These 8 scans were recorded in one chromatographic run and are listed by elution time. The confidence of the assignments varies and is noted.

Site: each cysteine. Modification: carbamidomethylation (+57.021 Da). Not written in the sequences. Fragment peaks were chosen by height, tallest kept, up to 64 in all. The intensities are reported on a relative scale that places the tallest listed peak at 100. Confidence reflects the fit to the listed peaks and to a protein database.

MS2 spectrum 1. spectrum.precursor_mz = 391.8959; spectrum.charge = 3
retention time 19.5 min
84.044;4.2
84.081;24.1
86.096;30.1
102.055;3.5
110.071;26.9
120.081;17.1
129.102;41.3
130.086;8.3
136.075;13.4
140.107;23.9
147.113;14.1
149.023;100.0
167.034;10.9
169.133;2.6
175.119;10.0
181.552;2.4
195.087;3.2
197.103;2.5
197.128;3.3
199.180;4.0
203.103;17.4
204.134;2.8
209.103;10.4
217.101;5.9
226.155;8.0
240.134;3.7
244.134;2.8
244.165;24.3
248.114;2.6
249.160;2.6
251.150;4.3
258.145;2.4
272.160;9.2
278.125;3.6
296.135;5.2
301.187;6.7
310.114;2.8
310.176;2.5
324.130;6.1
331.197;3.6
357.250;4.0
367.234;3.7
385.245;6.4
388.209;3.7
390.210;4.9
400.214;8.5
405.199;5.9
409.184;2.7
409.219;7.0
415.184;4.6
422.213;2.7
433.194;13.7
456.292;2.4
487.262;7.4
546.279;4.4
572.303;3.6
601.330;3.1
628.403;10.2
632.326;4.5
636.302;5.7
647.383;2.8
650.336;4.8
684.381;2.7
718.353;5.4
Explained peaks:
  84.081 K-NH3 immonium
  86.096 L/I immonium
  110.071 H immonium
  129.102 y1-H2O
  130.086 y1-NH3
  147.113 y1
  209.103 b2
  217.101 b4++
  226.155 y2-H2O
  244.165 y2
  278.125 b3-H2O
  296.135 b3
  357.250 y3
  367.234 int. ISK[Propionyl]-H2O
  385.245 int. ISK[Propionyl]
  400.214 b7-H2O++
  405.199 a4
  409.219 b7++
  415.184 b4-H2O
  433.194 b4
  546.279 b5
  628.403 y5
Likeliest peptide: HASHISK[Propionyl]LPK, probability 90%

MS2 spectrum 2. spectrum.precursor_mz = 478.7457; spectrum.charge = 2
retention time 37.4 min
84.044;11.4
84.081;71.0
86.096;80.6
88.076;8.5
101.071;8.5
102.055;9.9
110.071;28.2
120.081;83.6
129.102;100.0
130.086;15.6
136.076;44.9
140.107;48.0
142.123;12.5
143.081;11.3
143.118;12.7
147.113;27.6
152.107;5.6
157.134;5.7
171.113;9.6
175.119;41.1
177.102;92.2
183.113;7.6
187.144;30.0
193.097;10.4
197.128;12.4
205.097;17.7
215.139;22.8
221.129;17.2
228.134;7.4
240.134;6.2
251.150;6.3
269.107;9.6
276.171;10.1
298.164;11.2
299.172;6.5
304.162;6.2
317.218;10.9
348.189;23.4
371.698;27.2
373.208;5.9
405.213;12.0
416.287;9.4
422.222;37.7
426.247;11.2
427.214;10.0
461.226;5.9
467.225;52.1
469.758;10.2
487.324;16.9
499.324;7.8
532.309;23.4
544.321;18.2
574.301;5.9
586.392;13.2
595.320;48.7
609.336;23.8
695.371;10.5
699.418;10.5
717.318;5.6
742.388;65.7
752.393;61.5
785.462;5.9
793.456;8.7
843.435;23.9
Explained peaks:
  84.081 K-NH3 immonium
  120.081 F immonium
  129.102 y1-H2O
  130.086 y1-NH3
  136.076 Y immonium
  147.113 y1
  177.102 a2
  205.097 b2
  348.189 y3
  405.213 int. GYK[Propionyl]
  532.309 y4
  695.371 y5
  752.393 y6
Likeliest peptide: GFGYK[Propionyl]NSK, probability 90%

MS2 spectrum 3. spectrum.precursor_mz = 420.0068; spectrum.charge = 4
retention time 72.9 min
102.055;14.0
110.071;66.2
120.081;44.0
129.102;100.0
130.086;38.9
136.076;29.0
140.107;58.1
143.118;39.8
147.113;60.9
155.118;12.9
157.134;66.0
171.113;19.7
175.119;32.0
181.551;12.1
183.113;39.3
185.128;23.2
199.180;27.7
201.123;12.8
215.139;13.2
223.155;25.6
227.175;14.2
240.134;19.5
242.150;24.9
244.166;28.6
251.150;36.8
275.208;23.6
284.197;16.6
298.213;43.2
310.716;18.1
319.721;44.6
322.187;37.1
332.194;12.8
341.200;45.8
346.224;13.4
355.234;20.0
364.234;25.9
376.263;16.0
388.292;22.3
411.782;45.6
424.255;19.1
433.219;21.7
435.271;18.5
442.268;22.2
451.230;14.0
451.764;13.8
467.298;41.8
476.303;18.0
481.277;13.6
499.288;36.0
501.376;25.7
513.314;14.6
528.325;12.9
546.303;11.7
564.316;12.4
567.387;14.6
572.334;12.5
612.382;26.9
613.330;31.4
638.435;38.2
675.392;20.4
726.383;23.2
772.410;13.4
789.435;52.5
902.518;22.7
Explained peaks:
  102.055 E immonium
  110.071 H immonium
  129.102 y1-H2O
  130.086 y1-NH3
  147.113 y1
  275.208 y2
  298.213 b2
  319.721 y5++
  322.187 int. AIH
  355.234 b3
  364.234 int. IHI
  376.263 y6++
  388.292 y3
  411.782 y7++
  424.255 b4-H2O
  435.271 int. AIHI
  442.268 b4
  451.230 int. EAIH
  467.298 y8-H2O++
  476.303 y8++
  481.277 b5-H2O
  499.288 b5
  501.376 y4
  613.330 b6
  638.435 y5
Likeliest peptide: LK[Propionyl]GSGNLEAIHIIKK, probability 70%

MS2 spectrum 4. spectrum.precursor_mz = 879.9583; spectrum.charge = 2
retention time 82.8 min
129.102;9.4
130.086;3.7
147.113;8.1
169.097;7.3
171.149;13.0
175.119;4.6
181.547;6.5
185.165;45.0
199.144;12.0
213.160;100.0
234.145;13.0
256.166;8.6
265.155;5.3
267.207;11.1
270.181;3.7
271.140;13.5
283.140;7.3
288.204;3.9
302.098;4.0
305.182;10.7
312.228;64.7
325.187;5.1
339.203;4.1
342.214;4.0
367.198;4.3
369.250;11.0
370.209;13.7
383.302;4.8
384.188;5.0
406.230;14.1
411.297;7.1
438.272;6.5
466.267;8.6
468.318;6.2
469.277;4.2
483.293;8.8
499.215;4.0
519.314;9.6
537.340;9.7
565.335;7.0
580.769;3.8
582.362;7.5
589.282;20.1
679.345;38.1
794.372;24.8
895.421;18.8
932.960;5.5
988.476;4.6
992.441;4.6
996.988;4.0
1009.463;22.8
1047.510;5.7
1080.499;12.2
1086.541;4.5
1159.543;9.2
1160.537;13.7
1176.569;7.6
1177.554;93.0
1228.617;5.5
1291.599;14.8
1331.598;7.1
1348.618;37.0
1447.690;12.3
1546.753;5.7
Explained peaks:
  129.102 y1-H2O
  130.086 y1-NH3
  147.113 y1
  169.097 int. PA
  171.149 int. VV-CO
  185.165 a2
  199.144 int. VV
  213.160 b2
  234.145 y2
  256.166 int. VVG
  271.140 int. VGN
  283.140 int. NPA
  305.182 y3
  312.228 b3
  369.250 int. IVVG
  370.209 int. VVGN
  383.302 a4
  384.188 int. PANT
  406.230 y4
  411.297 b4
  468.318 b5
  499.215 int. PANTN[Deamidated]
  519.314 y5
  565.335 b6-NH3
  580.769 y11-NH3++
  582.362 b6
  589.282 y11++
  679.345 y6
  794.372 y7
  895.421 y8
  992.441 y9-NH3
  1009.463 y9
  1080.499 y10
  1159.543 y11-H2O
  1160.537 y11-NH3
  1177.554 y11
  1291.599 y12
  1331.598 y13-NH3
  1348.618 y13
  1447.690 y14
  1546.753 y15
Likeliest peptide: VIVVGNPANTN[Deamidated]CLTASK, probability 99%

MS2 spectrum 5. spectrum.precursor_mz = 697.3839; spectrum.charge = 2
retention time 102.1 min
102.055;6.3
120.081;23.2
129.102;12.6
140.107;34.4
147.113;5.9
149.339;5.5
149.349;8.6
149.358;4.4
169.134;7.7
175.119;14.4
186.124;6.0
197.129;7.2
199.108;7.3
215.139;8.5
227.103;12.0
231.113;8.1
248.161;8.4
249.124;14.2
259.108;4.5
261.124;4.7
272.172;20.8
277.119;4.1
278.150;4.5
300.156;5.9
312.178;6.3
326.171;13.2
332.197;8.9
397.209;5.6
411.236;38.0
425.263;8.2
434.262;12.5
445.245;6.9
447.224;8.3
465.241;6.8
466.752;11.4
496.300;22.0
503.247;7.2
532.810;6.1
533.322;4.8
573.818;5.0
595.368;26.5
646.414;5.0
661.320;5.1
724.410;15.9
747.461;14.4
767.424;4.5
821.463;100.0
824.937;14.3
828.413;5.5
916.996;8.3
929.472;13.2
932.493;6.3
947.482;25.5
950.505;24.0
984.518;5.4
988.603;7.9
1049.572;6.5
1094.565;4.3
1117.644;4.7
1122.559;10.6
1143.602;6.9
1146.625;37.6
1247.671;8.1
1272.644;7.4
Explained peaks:
  102.055 a1
  120.081 F immonium
  129.102 y1-H2O
  147.113 y1
  248.161 y2
  249.124 a2
  259.108 b2-H2O
  277.119 b2
  434.262 y4
  646.414 y6
  747.461 y7
  988.603 y9
  1117.644 y10
Likeliest peptide: EFEGK[Propionyl]TLVSVTK, probability 75%

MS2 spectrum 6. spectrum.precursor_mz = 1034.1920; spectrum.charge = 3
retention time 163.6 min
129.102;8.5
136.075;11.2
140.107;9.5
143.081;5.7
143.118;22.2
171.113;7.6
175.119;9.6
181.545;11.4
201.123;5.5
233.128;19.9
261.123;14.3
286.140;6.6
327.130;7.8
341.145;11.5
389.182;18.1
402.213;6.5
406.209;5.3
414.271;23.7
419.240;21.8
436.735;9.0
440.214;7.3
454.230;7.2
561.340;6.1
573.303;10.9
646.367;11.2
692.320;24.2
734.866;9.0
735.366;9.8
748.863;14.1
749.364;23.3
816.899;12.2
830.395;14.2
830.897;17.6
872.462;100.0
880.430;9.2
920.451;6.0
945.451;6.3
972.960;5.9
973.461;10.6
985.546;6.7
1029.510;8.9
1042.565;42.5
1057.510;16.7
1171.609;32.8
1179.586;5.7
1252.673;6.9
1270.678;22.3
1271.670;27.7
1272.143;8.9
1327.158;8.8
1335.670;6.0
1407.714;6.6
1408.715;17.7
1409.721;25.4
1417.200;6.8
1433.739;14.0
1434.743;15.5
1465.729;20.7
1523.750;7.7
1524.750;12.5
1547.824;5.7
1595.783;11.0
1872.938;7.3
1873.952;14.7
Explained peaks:
  136.075 Y immonium
  143.118 a2
  171.113 b2
  175.119 y1
  286.140 int. VEG
  327.130 int. PND
  341.145 int. PEN
  389.182 int. PYQ
  402.213 y3-NH3
  419.240 y3
  436.735 y7++
  440.214 int. PNDL
  454.230 int. LPEN
  573.303 int. PYQK[Propionyl]
  646.367 y5
  872.462 y7
  985.546 y8
  1029.510 b17++
  1042.565 y9
  1171.609 y10
  1252.673 y11-H2O
  1270.678 y11
  1271.670 y11 13C
  1433.739 y12
  1434.743 y12 13C
  1872.938 y16
  1873.952 y16 13C
Likeliest peptide: AVPYQK[Propionyl]FEAHPNDLYVEGLPENIPFR via the M+1 peak, probability 25%; or AVPYQK[Propionyl]FEAHPN[Deamidated]DLYVEGLPENIPFR, probability 10%

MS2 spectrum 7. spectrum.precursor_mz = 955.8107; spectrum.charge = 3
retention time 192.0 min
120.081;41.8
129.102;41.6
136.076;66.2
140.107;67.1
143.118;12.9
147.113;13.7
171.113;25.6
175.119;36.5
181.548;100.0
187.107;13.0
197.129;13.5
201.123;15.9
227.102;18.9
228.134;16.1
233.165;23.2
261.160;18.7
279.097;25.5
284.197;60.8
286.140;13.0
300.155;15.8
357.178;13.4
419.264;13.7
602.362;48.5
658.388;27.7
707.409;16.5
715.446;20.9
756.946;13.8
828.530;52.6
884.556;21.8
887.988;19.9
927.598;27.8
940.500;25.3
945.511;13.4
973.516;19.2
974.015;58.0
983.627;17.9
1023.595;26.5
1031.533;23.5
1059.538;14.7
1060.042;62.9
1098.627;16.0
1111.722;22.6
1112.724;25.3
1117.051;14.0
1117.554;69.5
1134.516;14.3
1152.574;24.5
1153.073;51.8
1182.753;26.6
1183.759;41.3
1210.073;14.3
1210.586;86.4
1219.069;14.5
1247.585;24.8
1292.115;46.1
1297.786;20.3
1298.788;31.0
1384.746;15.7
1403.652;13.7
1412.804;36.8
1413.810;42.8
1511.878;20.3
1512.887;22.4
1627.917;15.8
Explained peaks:
  120.081 F immonium
  136.076 Y immonium
  143.118 a2
  171.113 b2
  175.119 y1
  284.197 b3
  602.362 y5
  715.446 y6
  828.530 y7
  927.598 y8
  973.516 y17++
  1059.538 y19++
  1111.722 y9
  1112.724 y9 13C
  1117.051 y20++
  1152.574 y21++
  1153.073 y21++ 13C
  1182.753 y10
  1297.786 y11
  1298.788 y11 13C
  1412.804 y12
  1413.810 y12 13C
  1511.878 y13
  1512.887 y13 13C
Likeliest peptide: LGIYDADGDGDFDVDDAK[Propionyl]VLLGLKER, probability 90%

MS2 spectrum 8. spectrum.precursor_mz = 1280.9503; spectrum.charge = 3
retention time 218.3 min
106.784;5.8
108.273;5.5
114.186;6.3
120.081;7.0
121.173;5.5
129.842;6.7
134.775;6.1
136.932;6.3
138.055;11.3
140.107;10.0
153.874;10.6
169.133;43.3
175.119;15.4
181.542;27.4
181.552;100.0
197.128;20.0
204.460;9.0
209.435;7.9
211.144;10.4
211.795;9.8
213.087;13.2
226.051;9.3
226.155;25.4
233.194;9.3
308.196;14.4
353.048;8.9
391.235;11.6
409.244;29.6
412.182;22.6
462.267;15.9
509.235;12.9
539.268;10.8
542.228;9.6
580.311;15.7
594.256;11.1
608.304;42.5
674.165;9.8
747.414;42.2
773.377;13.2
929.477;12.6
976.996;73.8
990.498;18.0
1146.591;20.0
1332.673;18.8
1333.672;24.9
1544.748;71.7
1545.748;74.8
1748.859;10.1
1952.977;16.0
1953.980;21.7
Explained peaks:
  175.119 y1
  308.196 int. PPL
  409.244 int. PPLT
  412.182 b5
  462.267 y4
  509.235 b6
  580.311 a7
  608.304 b7
  747.414 y6
  976.996 y17++
  990.498 y8
  1146.591 y10
  1332.673 y11
  1333.672 y11 13C
  1544.748 y13
  1545.748 y13 13C
  1952.977 y17
  1953.980 y17 13C
Likeliest peptide: SN[Ammonia-loss]GLGPVMSGNTAYPVISCPPLTPDWGVQDVWSSLR, probability 35%

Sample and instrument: The study covers Escherichia coli and Homo sapiens. Recorded for this sample: strain: A549; material: cells; treatment: no fixation; dose: 1 mM labeling reagent; time: 30 min labeling; medium: Ham's F-12K with 10% FBS. Digestion protease: trypsin. Acquisition details: instrument Orbitrap Eclipse, fragmentation HCD.